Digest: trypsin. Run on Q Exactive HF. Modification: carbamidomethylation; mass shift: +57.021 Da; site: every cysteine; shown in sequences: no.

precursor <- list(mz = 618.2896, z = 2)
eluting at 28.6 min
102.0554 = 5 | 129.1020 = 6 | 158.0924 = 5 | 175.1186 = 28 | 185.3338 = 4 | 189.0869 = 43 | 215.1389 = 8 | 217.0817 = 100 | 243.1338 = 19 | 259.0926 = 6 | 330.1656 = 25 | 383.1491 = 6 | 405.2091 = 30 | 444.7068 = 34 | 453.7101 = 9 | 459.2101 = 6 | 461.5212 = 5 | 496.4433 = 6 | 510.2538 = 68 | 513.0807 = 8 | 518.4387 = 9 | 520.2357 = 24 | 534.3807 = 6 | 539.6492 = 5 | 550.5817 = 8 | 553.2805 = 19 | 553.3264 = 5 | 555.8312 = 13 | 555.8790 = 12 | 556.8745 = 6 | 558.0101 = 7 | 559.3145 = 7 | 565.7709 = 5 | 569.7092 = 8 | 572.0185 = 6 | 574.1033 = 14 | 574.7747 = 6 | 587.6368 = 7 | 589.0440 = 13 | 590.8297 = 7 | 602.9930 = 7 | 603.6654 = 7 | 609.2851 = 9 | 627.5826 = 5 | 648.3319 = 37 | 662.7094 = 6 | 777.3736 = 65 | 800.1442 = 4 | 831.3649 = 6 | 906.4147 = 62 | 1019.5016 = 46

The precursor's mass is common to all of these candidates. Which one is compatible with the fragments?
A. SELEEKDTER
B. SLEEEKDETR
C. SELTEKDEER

A fits best. For the b and y ions, the match counts are 14 for A, 11 for B and 8 for C.

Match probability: 0.99
Ions assigned: imm. E 102.0554, y1-NH3 158.0924, y1 175.1186, a2 189.0869, int EL-CO 215.1389, b2 217.0817, int EL 243.1338, int EE 259.0926, b3 330.1656, y3 405.2091, y7-H2O++ 444.7068, y7++ 453.7101, b4 459.2101, y8++ 510.2538, y4 520.2357, y9-H2O++ 565.7709, y9++ 574.7747, precursor-H2O++ 609.2851, y5 648.3319, y6 777.3736, b7 831.3649, y7 906.4147, y8 1019.5016